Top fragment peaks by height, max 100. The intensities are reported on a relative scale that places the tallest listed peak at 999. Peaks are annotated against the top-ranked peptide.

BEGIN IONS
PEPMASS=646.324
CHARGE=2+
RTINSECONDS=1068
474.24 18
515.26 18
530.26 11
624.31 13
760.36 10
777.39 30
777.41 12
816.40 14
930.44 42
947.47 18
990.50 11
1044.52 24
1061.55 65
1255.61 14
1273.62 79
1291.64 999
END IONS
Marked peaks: y7 = 777.39, y10 +AGR = 1061.55, b5 = 515.26, b8 +PGF = 816.40, b9 +N = 930.44, y7-NH3 = 760.36, y10-NH3 = 1044.52, precursor = 1291.64
Possible sequences:
1. TEAGRPGFNQSK	90%
PTMs: none
Molecular formula: C54H86N18O19
Share of listed intensity explained: 87%
Cleavages seen: 4 of 11
Source protein: VWA domain-containing protein (D1632_14930, A0A3M7LA16)
Location: 669-680
Species: Chryseobacterium nematophagum
Observed mass: 1290.633 Da
Order taken from the database: T1-E2, A3-R5, P6-F8, Q10-K12

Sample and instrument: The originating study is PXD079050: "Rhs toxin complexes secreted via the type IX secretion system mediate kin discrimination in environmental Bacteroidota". The sample was obtained from Chryseobacterium nematophagum. Sample conditions: material: culture supernatant (secreted proteins); genotype: wild type; time: overnight culture; extract: TCA precipitation. The protease used was trypsin. Note that the instrument was timsTOF HT.